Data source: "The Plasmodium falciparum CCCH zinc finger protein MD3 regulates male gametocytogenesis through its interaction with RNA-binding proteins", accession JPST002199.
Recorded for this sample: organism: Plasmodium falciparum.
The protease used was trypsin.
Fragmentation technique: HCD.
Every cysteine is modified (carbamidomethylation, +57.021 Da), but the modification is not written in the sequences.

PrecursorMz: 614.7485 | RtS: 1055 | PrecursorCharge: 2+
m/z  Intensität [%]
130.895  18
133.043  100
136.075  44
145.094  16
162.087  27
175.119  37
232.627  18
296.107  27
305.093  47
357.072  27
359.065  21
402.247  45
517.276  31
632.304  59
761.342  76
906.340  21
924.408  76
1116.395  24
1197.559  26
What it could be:
  SGCYEDDINR | 80%
  SGCYEDDLNR | 15%
I/L variants: identical fragment masses.
Observed mass: 1227.482 Da
Peak annotations (first sequence):
m/z 133.043: imm. C(cam)
m/z 136.075: imm. Y
m/z 175.119: y1
m/z 305.093: b3
m/z 402.247: y3
m/z 517.276: y4
m/z 632.304: y5
m/z 761.342: y6
m/z 924.408: y7